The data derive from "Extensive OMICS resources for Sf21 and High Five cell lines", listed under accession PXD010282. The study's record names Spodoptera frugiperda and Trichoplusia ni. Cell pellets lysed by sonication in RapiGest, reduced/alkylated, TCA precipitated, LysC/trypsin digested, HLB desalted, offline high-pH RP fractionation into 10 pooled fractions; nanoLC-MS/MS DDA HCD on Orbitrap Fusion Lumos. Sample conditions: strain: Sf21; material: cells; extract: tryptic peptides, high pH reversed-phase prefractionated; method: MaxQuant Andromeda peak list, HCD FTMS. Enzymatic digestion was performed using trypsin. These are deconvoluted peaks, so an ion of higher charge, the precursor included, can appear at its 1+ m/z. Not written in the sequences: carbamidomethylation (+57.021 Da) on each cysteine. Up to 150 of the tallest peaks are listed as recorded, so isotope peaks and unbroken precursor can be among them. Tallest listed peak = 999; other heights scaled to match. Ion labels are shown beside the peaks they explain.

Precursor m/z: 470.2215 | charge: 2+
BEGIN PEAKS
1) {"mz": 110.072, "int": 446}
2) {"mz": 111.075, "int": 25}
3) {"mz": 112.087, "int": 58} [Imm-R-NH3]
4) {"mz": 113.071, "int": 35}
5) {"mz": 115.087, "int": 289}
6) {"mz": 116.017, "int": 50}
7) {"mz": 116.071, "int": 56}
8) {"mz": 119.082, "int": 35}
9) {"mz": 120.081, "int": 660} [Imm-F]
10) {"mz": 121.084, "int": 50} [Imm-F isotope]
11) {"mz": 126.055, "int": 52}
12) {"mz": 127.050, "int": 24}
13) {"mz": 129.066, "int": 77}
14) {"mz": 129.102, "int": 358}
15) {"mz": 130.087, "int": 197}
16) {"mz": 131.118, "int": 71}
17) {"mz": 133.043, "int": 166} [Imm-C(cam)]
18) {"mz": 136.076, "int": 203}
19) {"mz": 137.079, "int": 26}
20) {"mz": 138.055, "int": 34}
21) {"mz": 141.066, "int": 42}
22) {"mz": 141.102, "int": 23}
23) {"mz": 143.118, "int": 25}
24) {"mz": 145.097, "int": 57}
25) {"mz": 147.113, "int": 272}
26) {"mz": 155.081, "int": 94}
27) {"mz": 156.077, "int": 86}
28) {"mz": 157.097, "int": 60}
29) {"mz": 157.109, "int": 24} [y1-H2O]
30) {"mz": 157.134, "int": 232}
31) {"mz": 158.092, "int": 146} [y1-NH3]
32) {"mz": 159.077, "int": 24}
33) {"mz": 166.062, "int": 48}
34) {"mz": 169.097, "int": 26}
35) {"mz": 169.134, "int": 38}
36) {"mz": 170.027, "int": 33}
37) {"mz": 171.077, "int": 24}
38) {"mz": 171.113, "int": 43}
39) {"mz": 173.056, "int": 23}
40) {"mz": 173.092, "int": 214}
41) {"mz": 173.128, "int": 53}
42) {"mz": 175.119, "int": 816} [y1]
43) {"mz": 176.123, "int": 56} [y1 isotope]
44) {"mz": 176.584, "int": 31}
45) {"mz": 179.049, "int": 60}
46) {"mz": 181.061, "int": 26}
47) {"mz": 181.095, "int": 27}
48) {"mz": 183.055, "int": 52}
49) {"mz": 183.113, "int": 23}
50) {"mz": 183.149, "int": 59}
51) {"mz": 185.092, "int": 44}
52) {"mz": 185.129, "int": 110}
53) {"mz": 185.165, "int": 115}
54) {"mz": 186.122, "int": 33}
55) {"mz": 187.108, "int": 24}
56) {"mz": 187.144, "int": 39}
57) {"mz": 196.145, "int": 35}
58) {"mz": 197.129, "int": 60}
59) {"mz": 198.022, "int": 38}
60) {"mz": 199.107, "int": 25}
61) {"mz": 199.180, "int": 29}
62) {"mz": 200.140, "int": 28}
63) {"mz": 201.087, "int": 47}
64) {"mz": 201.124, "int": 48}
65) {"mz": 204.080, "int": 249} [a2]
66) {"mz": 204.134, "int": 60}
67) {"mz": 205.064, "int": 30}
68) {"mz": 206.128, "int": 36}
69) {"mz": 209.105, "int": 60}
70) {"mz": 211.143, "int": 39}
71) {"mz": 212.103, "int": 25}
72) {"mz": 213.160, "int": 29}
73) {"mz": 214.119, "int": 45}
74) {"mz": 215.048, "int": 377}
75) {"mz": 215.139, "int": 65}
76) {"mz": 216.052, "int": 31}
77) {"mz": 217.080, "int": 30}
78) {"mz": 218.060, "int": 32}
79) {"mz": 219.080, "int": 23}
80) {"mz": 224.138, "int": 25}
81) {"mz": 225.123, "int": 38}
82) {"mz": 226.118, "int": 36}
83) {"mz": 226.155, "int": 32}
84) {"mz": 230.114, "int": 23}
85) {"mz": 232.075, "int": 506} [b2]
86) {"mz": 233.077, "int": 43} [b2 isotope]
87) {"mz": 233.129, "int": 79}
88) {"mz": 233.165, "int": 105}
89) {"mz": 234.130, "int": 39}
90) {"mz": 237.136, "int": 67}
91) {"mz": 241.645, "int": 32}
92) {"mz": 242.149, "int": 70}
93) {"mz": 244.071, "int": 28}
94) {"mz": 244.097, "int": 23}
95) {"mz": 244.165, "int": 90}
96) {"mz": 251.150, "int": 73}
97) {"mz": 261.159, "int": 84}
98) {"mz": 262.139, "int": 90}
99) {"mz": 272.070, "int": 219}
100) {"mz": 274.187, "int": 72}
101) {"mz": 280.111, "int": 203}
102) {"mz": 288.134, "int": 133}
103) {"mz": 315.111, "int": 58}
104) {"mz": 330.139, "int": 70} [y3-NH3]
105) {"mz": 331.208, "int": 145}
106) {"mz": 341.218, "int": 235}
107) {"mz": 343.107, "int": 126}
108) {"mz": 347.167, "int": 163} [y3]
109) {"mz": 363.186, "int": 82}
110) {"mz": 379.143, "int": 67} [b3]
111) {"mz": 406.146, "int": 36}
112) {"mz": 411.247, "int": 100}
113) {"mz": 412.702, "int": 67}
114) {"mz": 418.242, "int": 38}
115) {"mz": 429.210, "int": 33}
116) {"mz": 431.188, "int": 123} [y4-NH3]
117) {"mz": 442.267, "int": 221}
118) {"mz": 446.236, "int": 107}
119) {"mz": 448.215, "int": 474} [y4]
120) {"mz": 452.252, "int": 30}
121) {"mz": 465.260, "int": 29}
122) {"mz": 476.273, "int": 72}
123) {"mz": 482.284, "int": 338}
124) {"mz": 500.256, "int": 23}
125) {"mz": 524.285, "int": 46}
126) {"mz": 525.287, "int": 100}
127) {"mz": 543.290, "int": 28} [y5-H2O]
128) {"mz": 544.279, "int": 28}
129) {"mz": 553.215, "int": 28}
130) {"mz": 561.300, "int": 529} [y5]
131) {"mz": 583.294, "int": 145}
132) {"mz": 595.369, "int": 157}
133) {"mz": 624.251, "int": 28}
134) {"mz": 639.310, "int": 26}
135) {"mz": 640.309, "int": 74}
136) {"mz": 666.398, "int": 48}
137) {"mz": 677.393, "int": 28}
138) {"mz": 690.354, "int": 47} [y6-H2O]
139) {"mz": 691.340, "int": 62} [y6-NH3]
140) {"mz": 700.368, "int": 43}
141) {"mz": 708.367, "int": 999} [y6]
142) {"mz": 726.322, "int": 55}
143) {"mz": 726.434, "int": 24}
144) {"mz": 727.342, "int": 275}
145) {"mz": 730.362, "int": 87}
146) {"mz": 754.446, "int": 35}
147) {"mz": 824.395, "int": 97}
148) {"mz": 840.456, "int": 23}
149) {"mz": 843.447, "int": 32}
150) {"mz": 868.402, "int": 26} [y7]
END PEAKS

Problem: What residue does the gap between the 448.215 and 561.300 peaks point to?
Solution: A residue mass of 113.084, that of leucine or isoleucine (L/I), matches the observed gap of 113.085.

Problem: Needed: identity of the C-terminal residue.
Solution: R, arginine.

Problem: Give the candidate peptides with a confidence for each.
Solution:
- ACFLTGDR (confidence 99%)